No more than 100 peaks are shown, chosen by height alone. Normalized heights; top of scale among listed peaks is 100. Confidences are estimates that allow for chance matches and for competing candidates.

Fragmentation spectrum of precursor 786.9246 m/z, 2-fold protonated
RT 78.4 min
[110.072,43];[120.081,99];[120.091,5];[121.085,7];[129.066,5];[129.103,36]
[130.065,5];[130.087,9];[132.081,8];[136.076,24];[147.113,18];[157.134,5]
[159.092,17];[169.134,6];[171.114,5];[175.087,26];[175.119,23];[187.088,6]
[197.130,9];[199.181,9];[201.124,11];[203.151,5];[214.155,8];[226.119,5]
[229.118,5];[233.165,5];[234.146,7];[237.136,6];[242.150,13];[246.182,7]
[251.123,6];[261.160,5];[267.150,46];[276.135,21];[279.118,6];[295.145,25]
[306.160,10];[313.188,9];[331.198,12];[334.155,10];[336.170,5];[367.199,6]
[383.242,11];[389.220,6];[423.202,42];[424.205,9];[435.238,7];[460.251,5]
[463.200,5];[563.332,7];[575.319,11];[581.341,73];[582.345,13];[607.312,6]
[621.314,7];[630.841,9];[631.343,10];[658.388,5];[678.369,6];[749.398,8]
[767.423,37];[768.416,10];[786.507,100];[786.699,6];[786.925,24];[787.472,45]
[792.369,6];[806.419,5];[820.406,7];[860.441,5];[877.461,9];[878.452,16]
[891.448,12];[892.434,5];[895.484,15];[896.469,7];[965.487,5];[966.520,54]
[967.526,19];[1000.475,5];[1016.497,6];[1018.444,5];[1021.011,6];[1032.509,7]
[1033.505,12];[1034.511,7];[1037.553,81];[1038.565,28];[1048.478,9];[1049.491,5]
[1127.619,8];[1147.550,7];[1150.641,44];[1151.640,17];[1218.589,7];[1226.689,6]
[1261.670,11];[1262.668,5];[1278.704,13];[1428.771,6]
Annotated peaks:
imm. H 110.072
imm. F 120.081
imm. F isotope 121.085
y1-H2O+ 129.103
y1-NH3+ 130.087
y1+ 147.113
imm. W 159.092
internal-QL-CO 214.155
internal-HV 237.136
internal-QL 242.150
y2+ 246.182
a2+ 267.150
internal-FQ 276.135
b2+ 295.145
internal-QLA 313.188
internal-PTH 336.170
y3+ 383.242
internal-FQL 389.220
b3+ 423.202
b3+ isotope 424.205
internal-PTHV 435.238
y5-H2O+ 563.332
y5+ 581.341
y5+ isotope 582.345
y11-H2O++ 630.841
y11-NH3++ 631.343
b6+ 678.369
y6+ 767.423
precursor++ 786.925
b7+ 806.419
y7-H2O+ 877.461
y7-NH3+ 878.452
y7+ 895.484
y8+ 966.520
y8+ isotope 967.526
y9+ 1037.553
y9+ isotope 1038.565
y10+ 1150.641
y10+ isotope 1151.640
y11-NH3+ 1261.670
y11-NH3+ isotope 1262.668
y11+ 1278.704
Candidates:
1. FFQLAAQWPTHVK, 0.99
Mods: none; Monoisotopic mass: 1571.8249 Da; Error: +6.2 ppm; Matched intensity: 62%; From protein: Phosphofurin acidic cluster sorting protein 1 (PACS1, Q6VY07); Taxon: Homo sapiens; Precursor neutral mass: 1571.835 Da; Order taken from the database: P9-T10

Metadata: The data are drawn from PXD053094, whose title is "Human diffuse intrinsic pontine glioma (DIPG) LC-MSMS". In terms of species, the sample is from Homo sapiens. Conditions of this sample: material: anti-Flag immunoprecipitate from whole-cell lysate; extract: Flag affinity pull-down, SDS-PAGE gel bands. Enzymatic digestion was performed using trypsin. Mass spectrometer: Q Exactive HF. Fragmentation method: HCD.